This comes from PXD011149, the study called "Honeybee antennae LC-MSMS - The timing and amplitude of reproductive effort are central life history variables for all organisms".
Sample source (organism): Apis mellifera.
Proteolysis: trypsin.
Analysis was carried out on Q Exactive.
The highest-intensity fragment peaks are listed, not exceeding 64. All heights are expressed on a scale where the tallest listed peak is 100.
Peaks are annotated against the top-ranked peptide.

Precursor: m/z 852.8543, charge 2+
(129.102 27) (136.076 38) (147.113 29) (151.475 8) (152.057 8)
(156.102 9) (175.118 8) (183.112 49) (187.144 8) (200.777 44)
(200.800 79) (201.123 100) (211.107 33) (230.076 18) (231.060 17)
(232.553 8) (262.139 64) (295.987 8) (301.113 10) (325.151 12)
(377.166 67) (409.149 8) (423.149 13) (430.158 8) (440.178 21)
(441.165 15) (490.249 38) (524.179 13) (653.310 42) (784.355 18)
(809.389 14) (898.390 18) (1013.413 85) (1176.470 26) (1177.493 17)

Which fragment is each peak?
  147.113 y1+
  262.139 y2+
  377.166 y3+
  490.249 y4+
  653.310 y5+
  784.355 y6+
  898.390 y7+
  1013.413 y8+
  1176.470 y9+
  129.102 y1-H2O+
  211.107 b2-H2O+
  325.151 b3-H2O+
  440.178 b4-H2O+
  441.165 b4-NH3+
  201.123 a2+
  230.076 internal-ND
  231.060 internal-DD
  301.113 internal-NDA
  524.179 internal-YDNM
  136.076 Y immonium

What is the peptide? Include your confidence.
EVNDAYDNMYIDDK, probability 0.99

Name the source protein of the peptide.
Myosin regulatory light chain 2 (LOC409881, A0A7M7GSU9), residues 179 to 192.

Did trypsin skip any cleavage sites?
No missed cleavages.